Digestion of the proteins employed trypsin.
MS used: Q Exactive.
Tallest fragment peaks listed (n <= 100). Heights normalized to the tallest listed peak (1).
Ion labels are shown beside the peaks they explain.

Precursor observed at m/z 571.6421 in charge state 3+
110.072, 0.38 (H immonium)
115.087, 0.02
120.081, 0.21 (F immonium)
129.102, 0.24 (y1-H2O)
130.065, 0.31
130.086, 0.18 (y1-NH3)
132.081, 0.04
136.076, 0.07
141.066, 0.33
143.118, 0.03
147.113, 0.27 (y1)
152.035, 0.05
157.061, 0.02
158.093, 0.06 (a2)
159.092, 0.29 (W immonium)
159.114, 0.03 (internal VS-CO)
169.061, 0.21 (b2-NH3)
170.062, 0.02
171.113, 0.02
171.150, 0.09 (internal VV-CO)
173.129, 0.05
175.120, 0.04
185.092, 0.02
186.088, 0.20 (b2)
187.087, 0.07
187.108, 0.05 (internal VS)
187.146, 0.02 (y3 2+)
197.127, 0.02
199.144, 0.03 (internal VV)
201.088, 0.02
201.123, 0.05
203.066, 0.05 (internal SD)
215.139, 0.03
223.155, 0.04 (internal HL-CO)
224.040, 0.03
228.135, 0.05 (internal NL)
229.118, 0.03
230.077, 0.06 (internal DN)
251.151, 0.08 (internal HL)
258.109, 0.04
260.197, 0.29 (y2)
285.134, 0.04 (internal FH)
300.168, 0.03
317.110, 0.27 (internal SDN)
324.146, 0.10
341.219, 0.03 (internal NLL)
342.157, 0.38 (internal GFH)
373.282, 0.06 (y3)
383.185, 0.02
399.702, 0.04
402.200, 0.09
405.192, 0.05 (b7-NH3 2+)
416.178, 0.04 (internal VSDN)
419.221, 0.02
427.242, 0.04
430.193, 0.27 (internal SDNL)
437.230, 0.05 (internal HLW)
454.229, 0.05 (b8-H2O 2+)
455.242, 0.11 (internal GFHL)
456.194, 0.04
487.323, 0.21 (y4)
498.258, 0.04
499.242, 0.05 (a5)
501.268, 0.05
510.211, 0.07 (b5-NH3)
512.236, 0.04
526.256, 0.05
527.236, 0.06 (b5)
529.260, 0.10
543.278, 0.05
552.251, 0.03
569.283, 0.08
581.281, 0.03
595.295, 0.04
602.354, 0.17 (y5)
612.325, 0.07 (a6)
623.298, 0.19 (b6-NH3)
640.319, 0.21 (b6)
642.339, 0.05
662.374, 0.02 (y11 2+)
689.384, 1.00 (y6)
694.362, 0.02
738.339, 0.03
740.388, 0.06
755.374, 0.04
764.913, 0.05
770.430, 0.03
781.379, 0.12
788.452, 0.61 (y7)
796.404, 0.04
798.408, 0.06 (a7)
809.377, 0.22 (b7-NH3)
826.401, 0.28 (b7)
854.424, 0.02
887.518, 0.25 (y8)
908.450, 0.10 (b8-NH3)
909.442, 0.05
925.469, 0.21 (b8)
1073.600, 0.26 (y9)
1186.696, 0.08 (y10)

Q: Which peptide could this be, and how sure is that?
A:
- ANGFHLWVVSDNLLK | confident